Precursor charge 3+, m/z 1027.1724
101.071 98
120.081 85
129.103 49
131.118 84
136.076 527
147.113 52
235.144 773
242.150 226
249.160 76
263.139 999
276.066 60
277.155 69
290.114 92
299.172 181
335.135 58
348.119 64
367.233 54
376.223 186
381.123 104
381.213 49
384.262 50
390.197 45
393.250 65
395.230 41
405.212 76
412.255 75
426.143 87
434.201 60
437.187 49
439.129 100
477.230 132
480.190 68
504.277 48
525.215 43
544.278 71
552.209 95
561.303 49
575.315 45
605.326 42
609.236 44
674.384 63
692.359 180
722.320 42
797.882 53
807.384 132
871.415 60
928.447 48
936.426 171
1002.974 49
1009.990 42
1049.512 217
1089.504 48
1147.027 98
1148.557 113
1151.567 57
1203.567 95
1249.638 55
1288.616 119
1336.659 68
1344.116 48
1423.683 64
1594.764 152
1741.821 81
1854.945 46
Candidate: VYLQGLIDC(+57.02)YLFGNSSTVLEDSKSNEK [0.99]
Mods: carbamidomethylation on C9; Chemical formula: C135H211N33O47S; Theoretical neutral mass: 3078.4856 Da; Source protein: Serum amyloid A-4 protein (SAA4, P35542); Position in protein: 81-107; Organism: Homo sapiens; Measured neutral mass: 3078.495 Da
Ions assigned:
b2: 263.14
a2: 235.14
imm(Y): 136.08
int. LQ: 242.15
y9: 1049.51
b3: 376.22
int. LQG: 299.17
y6: 692.36
y8: 936.43
y15: 1594.76
y4: 477.23
y7: 807.38
y23^2: 1288.62
int. DC(+57.02)Y: 439.13
y20^2: 1147.03
imm(Q): 101.07
int. IDC(+57.02)Y: 552.21
y21^2: 1203.57
imm(F): 120.08
y16: 1741.82
int. YL-28: 249.16
int. YLQ: 405.21
int. LQGL: 412.26
b5-17: 544.28
int. YL: 277.16
y12: 1336.66
y13: 1423.68
b6: 674.38
y16^2: 871.42
int. DC(+57.02): 276.07
y11: 1249.64
y15^2: 797.88
y1: 147.11
y1-18: 129.10
int. C(+57.02)YL: 437.19
b5: 561.30
b4: 504.28
y19^2: 1089.50
y24-17^2: 1344.12
y3: 390.20
y5: 605.33

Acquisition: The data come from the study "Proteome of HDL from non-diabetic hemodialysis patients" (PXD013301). The sample derives from Homo sapiens. Recorded for this sample: material: HDL from plasma; clinical group: hemodialysis, non-diabetic. The digest was prepared with trypsin. For these measurements the instrument was Q Exactive.